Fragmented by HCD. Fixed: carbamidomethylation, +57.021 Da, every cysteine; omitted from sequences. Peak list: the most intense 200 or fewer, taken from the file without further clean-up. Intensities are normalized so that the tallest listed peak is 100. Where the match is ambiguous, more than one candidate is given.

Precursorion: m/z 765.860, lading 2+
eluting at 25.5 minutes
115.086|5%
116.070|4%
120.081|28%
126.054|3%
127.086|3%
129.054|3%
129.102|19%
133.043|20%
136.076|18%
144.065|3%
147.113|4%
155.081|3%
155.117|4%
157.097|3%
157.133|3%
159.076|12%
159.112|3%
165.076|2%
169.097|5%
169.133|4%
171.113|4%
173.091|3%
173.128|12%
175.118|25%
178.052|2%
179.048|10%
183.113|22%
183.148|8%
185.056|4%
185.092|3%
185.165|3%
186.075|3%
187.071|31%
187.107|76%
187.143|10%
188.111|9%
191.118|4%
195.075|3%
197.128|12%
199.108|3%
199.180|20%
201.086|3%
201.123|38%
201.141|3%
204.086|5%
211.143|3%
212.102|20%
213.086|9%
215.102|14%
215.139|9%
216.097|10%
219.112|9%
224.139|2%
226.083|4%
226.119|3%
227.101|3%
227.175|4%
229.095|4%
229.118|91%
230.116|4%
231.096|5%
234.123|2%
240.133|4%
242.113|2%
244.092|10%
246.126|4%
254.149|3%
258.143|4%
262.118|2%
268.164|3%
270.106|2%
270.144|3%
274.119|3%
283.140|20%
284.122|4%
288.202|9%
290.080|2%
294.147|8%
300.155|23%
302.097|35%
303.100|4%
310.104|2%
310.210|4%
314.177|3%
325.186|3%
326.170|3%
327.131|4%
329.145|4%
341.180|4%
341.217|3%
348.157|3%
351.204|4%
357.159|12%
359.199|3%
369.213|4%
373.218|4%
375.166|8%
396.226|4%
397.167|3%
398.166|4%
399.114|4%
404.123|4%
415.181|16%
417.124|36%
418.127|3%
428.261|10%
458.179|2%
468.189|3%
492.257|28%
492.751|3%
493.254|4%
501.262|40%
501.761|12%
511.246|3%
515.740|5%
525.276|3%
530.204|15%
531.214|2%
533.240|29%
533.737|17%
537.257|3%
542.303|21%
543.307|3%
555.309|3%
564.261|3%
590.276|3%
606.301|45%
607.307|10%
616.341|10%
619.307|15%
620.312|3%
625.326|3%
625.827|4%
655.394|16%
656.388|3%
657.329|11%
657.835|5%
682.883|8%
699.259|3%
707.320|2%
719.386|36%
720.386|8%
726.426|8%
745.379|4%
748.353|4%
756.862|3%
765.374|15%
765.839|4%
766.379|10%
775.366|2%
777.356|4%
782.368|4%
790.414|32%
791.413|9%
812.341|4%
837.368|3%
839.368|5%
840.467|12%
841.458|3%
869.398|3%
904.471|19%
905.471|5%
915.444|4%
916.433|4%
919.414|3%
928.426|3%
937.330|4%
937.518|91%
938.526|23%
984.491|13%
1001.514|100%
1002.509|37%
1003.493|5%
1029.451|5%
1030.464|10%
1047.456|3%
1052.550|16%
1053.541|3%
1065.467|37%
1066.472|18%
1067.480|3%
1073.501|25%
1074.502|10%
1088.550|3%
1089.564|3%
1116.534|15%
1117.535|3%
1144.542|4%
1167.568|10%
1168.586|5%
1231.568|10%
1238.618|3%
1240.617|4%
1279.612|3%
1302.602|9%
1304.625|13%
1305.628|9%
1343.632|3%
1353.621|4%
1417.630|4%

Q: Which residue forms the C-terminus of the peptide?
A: R (arginine).

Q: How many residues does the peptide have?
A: It contains 14 residues.

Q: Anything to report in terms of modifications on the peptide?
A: The answer is yes: oxidation on M12.

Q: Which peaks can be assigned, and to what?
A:
y1	175.118
a2	201.123
b2	229.118
int PNA	283.140
y2	288.202
b3	300.155
int DAD	302.097
int DAD+i	303.100
int DPN	327.131
b4-18	397.167
int DPNA	398.166
b4	415.181
int DADD	417.124
int DADD+i	418.127
y4-64	428.261
y4	492.257
y9-17(2+)	492.751
y9-17(2+)+i	493.254
y9(2+)	501.262
y9(2+)+i	501.761
b5	530.204
y5-64	542.303
y5-64+i	543.307
y5	606.301
y5+i	607.307
y6	719.386
y6+i	720.386
y7-64	726.426
precursor-18(2+)	756.862
y7	790.414
y7+i	791.413
b8	812.341
y8-64	840.467
y8	904.471
y8+i	905.471
y9-64	937.518
y9-64+i	938.526
y9-17	984.491
y9	1001.514
y9+i	1002.509
y10-64	1052.550
y10	1116.534
y10+i	1117.535
y11-64	1167.568
y11	1231.568
y12	1302.602
y13	1417.630

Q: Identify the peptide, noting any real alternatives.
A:
1. IDADDPNALNGM(+15.99)LR | 0.90